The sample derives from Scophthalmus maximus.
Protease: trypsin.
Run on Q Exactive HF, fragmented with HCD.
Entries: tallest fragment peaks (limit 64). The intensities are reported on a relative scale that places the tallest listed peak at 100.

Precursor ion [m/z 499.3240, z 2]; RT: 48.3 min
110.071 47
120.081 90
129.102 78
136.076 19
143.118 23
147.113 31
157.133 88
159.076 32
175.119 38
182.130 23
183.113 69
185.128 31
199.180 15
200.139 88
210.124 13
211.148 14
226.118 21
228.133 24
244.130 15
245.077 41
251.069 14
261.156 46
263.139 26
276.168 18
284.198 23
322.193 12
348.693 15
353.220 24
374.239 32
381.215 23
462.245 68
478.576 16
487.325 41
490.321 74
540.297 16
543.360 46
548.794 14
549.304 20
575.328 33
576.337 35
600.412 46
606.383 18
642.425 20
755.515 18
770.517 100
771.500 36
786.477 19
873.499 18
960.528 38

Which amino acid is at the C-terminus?
K, that is, lysine.

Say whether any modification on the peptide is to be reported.
None to report.

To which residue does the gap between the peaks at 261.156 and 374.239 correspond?
Peak-to-peak difference 113.083; matches leucine or isoleucine (L/I), residue mass 113.084.

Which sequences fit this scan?
QVGLLLLNK (99%)

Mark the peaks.
y1-H2O+ (129.102), y1+ (147.113), a2+ (200.139), b2-H2O+ (210.124), b2+ (228.133), y2-NH3+ (244.130), y2+ (261.156), GLL internal (284.198), y3+ (374.239), b4-NH3+ (381.215), y4+ (487.325), parent-H2O++ (490.321), y5+ (600.412), y7+ (770.517)

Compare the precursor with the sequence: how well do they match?
Using the theoretical m/z of 499.3239, one obtains an error of +0.3 ppm.

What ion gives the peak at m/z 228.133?
The ion b2+ accounts for m/z 228.133: the first 2 residues (QV), charge 1+.

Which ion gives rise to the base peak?
The peak at m/z 770.517 is assigned to y7+, which represents the last 7 residues (GLLLLNK), charge 1+.